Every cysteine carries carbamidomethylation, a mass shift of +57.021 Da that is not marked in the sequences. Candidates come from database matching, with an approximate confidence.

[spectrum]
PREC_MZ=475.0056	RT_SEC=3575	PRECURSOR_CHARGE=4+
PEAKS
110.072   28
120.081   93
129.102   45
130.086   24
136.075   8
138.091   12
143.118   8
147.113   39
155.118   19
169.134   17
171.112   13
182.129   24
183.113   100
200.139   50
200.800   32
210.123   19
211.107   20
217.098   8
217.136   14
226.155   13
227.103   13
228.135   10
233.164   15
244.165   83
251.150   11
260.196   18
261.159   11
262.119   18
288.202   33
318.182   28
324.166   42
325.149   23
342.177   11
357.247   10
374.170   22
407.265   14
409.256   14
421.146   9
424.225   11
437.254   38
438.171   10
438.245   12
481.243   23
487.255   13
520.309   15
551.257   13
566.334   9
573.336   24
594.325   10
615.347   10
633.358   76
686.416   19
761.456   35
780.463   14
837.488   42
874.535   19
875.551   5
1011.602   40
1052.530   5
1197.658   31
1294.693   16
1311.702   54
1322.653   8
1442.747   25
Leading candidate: QVNLMNGEHLKPEFLK - secure, 99%
Mods: none; Elemental formula: C85H137N23O24S; Theoretical neutral mass: 1895.9928 Da; Mass error: +0.3 ppm; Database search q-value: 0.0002; Taxon: Apis mellifera; Order not fixed by the main ion series: Q1-V2, G7-E8, P12-E13
Assignments: 147.113 -> y1, 260.196 -> y2, 407.265 -> y3, 633.358 -> y5, 761.456 -> y6, 874.535 -> y7, 1011.602 -> y8, 1197.658 -> y10, 1311.702 -> y11, 1442.747 -> y12, 228.135 -> b2, 342.177 -> b3, 129.102 -> y1-H2O, 130.086 -> y1-NH3, 615.347 -> y5-H2O, 1294.693 -> y11-NH3, 210.123 -> b2-H2O, 211.107 -> b2-NH3, 324.166 -> b3-H2O, 325.149 -> b3-NH3, 437.254 -> b4-H2O, 200.139 -> a2, 226.155 -> int. KP, 227.103 -> int. PE, 233.164 -> int. FL-CO, 251.150 -> int. HL, 261.159 -> int. FL, 374.170 -> int. PEF, 438.171 -> int. NGEH, 487.255 -> int. PEFL, 110.072 -> imm(H), 120.081 -> imm(F)

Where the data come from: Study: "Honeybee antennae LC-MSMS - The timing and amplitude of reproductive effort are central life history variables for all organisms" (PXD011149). The sample was sourced from Apis mellifera. Digest: trypsin. The data come from Q Exactive.